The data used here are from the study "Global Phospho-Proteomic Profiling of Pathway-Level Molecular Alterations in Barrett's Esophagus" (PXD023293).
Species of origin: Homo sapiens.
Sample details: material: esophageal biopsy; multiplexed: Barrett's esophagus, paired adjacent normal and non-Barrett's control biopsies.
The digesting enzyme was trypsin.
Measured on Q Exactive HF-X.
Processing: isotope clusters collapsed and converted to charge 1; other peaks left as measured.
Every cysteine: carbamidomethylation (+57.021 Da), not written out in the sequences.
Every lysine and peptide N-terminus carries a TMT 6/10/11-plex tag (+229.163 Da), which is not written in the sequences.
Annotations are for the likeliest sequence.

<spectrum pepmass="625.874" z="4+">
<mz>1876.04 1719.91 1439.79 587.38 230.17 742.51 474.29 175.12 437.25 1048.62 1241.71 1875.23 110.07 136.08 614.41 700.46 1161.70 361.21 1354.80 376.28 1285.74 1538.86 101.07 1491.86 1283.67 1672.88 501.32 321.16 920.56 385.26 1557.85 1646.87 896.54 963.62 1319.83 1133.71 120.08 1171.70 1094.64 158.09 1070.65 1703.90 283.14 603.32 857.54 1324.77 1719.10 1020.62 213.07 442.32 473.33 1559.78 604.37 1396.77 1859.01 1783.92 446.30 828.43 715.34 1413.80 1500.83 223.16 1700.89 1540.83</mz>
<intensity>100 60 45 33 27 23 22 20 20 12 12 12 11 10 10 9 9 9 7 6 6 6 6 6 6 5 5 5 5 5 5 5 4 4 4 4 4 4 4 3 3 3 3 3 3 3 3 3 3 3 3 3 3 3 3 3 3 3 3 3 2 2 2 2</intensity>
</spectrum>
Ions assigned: 376.28 is y1, 963.62 is y4, 1241.71 is y6, 1354.80 is y7, 1491.86 is y8, 501.32 is b3, 614.41 is b4, 896.54 is b7, 473.33 is a3, 110.07 is imm H, 136.08 is imm Y, 230.17 is cleaved tag
Plausible peptides:
- ISAIPANIHIYDTEKK [strong, 90%]
Modified residues: only the fixed ones | Monoisotopic mass: 2499.4669 Da | Share of listed intensity explained: 17% | Species: Homo sapiens | Observed mass: 2499.467 Da | Specificity: one end was not made by the enzyme | Residues the ladder does not order: I1-A3, P5-N7, Y11-D12, T13-K15